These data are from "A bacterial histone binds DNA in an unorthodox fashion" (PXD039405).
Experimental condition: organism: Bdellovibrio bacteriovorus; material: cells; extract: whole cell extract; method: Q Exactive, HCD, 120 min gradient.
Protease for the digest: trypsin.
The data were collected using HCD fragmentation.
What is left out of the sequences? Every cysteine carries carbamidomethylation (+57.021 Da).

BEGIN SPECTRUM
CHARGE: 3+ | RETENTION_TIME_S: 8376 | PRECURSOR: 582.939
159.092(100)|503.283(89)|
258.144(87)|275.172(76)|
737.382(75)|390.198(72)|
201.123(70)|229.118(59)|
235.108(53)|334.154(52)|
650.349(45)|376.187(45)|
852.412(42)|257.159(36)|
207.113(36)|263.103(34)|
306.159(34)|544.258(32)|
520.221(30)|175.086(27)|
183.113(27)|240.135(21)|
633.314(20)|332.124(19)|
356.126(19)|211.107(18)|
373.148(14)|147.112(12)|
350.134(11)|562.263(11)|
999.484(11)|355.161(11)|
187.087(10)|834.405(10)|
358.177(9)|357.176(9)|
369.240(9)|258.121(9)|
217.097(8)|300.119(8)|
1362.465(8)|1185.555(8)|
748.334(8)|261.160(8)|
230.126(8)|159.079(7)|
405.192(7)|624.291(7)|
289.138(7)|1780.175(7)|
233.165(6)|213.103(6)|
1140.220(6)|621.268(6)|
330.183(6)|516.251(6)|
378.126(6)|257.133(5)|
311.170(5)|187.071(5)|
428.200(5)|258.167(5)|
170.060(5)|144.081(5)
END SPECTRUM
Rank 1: EVFWADFDSFLDQK
Estimated confidence: 99%
Modifications: none; Theoretical neutral mass: 1745.7937 Da; Explained intensity: 83%; Backbone bonds with an ion: 11 of 13; Neutral mass: 1745.795 Da
Annotated peaks: y1 147.112 | imm(W) 159.092 | int AD 187.071 | y3-NH3++ 187.087 | a2 201.123 | int SF-CO 207.113 | b2-H2O 211.107 | int SF-H2O 217.097 | b2 229.118 | int FL-CO 233.165 | int SF 235.108 | y2-H2O 257.159 | y2-NH3 258.144 | int FL 261.160 | int DF 263.103 | y2 275.172 | int FW-CO 306.159 | int FDS-H2O 332.124 | int FW 334.154 | int FDS 350.134 | int LDQ 357.176 | b3-H2O 358.177 | int WAD 373.148 | b3 376.187 | y3 390.198 | int FWA 405.192 | y4 503.283 | int FWAD 520.221 | b4-H2O 544.258 | b4 562.263 | y5 650.349 | y6 737.382 | b6 748.334 | y7-H2O 834.405 | y7 852.412 | y8 999.484 | y10 1185.555